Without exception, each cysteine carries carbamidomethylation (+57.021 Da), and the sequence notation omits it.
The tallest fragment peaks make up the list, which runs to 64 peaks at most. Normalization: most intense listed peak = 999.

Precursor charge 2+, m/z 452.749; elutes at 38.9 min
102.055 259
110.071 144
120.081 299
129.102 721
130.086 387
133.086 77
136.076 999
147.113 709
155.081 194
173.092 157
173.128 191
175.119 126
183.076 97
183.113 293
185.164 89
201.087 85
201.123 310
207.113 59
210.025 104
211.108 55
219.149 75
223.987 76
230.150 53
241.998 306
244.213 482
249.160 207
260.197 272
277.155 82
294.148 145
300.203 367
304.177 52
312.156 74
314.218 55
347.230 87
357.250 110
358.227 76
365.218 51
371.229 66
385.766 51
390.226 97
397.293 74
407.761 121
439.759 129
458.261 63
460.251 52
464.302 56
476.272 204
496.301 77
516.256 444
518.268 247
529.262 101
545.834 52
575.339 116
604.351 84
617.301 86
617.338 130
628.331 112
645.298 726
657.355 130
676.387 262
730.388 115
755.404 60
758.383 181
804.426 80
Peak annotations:
147.113,y1
260.197,y2
304.177,b2
516.256,b4
645.298,b5
758.383,b6
129.102,y1-H2O
130.086,y1-NH3
371.229,y3-H2O
617.301,a5
730.388,a6
102.055,Imm-E
120.081,Imm-F
What it could be:
1. RFPDELK	high
Modifications: none | Elemental formula: C41H65N11O12 | Stretches of unproven order: R1-F2, P3-D4
Probable second peptide in the scan: EVTVESIK, charge 2, m/z 452.75; its peaks: y3 347.230, y4 476.272, y5 575.339, y6 676.387

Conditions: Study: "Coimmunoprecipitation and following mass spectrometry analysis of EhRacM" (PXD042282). Biological source: Entamoeba histolytica HM-1:IMSS. The proteins had been digested by trypsin. Recorded on Orbitrap Fusion Lumos.